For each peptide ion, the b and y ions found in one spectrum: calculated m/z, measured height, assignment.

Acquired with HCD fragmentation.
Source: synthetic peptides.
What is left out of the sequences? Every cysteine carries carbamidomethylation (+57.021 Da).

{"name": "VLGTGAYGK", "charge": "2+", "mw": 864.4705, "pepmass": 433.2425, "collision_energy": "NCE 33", "m_z": [147.113,204.134,213.160,270.181,367.198,438.235,495.256,596.304,653.325,766.409], "I": [22,37,26,3,55,6,24,11,100,31], "annotation": ["y1","y2","b2","b3","y3","y4","y5","y6","y7","y8"]}

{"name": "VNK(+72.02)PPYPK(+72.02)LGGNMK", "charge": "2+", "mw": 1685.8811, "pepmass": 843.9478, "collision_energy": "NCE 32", "m_z": [147.113,214.119,278.153,392.196,414.235,449.218,458.750,506.239,511.287,540.281,588.808,619.323,637.334,648.353,737.392,771.404,794.414,819.439,916.492,1079.555,1176.608,1181.656,1273.661], "I": [6,16,2,2,85,4,3,11,1,3,4,6,94,1,4,6,1,1,49,7,33,1,100], "annotation": ["y1","b2","y2","y3","b3","y4","y8++","y5","b4","y9++","y10++","y6","y11++","b11++","y12++","b6","y13++","y7","y8","y9","y10","b9","y11"]}

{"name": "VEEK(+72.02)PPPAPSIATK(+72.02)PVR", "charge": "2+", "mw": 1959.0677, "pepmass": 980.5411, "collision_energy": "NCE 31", "m_z": [175.119,229.118,274.187,358.161,371.240,472.282,520.809,552.782,556.327,558.277,604.854,609.324,653.380,655.330,672.404,701.906,743.441,795.425,801.964,849.435,856.525,931.007,943.557,1040.610,1111.647,1208.700,1305.753,1402.805], "I": [9,13,2,12,3,1,9,1,2,9,5,1,59,3,3,100,4,1,2,1,2,1,1,20,1,17,25,58], "annotation": ["y1","b2","y2","b3","y3","y8++","y9++","b10++","y10++","b4","y11++","b11++","y12++","b5","y5","y13++","y6","b14++","y14++","b7","y7","y16++","y8","y9","y10","y11","y12","y13"]}

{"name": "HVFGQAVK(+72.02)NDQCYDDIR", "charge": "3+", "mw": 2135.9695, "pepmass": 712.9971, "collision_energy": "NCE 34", "m_z": [175.119,237.135,288.203,320.664,403.230,441.224,518.257,569.283,640.320,681.320,739.389,939.505], "I": [78,37,100,5,26,6,14,32,77,37,46,15], "annotation": ["y1","b2","y2","b6++","y3","b4","y4","b5","b6","y5","b7","b8"]}

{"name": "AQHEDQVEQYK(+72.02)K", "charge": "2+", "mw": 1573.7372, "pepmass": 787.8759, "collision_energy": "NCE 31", "m_z": [147.113,200.103,337.162,347.229,510.292,533.233,555.277,581.231,619.799,638.351,688.328,709.290,767.393,808.358,866.462,937.401,994.520,1065.460,1109.547,1228.523,1238.590], "I": [40,7,35,70,12,6,7,21,2,5,100,21,15,11,5,13,11,8,12,19,48], "annotation": ["y1","b2","b3","y2","y3","b9++","y8++","b5","y9++","y4","y10++","b6","y5","b7","y6","b8","y7","b9","y8","b10","y9"]}

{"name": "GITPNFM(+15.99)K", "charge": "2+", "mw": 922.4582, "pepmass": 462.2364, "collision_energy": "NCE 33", "m_z": [147.113,171.113,272.160,294.148,326.660,369.213,377.184,441.217,555.260,652.312,753.360], "I": [48,100,22,29,75,2,16,33,39,97,38], "annotation": ["y1","b2","b3","y2","y5++","b4","y6++","y3","y4","y5","y6"]}

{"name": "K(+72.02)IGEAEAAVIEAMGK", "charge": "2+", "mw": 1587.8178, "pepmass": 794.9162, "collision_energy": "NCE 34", "m_z": [147.113,204.134,314.207,335.175,371.229,386.198,406.212,500.271,535.254,571.309,648.339,747.407,818.444,842.425,889.481,1018.524,1089.561,1218.604,1275.625,1385.698,1388.709], "I": [25,36,62,29,29,6,39,15,45,6,45,20,32,9,33,28,43,12,100,5,15], "annotation": ["y1","y2","b2","y3","b3","b7++","y4","b4","y5","b5","y6","y7","y8","b8","y9","y10","y11","y12","y13","b13","y14"]}

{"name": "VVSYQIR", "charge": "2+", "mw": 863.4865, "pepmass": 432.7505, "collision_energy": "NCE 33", "m_z": [175.119,199.144,286.176,288.203,416.262,579.325,666.357,765.425], "I": [23,10,2,4,5,8,100,20], "annotation": ["y1","b2","b3","y2","y3","y4","y5","y6"]}

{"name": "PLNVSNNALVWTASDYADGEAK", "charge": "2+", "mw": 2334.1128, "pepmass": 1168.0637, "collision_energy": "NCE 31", "m_z": [147.113,211.144,218.150,325.187,347.193,404.214,424.255,511.287,519.241,590.278,625.330,739.373,753.341,763.362,810.410,868.368,923.495,955.400,1022.563,1026.438,1119.537,1127.485,1313.564,1412.633,1525.717,1596.754,1745.849,1824.840,1911.872,1931.913], "I": [12,24,18,92,4,48,47,9,23,25,7,9,28,2,30,12,12,29,20,22,2,56,100,39,29,14,1,8,8,1], "annotation": ["y1","b2","y2","b3","y3","y4","b4","b5","y5","y6","b6","b7","y7","y14++","b8","y8","b9","y9","b10","y10","y21++","y11","y12","y13","y14","y15","b16","y17","y18","b18"]}

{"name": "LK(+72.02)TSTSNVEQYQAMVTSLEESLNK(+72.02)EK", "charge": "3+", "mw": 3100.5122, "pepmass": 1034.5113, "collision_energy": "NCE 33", "m_z": [147.113,276.155,302.171,314.207,415.255,460.240,476.271,590.314,662.325,703.398,790.430,804.410,919.473,1035.507,1048.516,1160.579,1161.600,1248.632,1300.623,1349.679], "I": [44,38,21,68,30,29,34,40,19,20,54,16,36,100,42,18,34,48,18,42], "annotation": ["y1","y2","b5++","b2","b3","y7++","y3","y4","b11++","y5","y6","b7","y7","y17++","y8","b10","y9","y10","y22++","y11"]}

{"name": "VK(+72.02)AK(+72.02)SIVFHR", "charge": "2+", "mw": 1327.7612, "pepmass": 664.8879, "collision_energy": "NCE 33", "m_z": [175.119,300.192,312.178,371.229,459.246,479.777,515.296,558.315,571.345,615.354,658.377,671.399,758.431,771.461,958.547,1029.584,1154.657,1229.700], "I": [19,32,9,16,16,2,3,16,4,15,1,12,43,1,33,100,1,4], "annotation": ["y1","b2","y2","b3","y3","y7++","y8++","y4","b4","y9++","b5","y5","y6","b6","y7","y8","b9","y9"]}

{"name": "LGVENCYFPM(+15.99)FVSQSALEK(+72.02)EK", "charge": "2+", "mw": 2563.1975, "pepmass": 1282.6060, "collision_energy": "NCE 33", "m_z": [147.113,270.181,476.271,513.267,605.314,718.398,789.435,876.467,1091.558,1190.626,1337.695,1581.783], "I": [19,16,43,35,53,38,20,53,100,22,37,96], "annotation": ["y1","b3","y3","b5","y4","y5","y6","y7","y9","y10","y11","y13"]}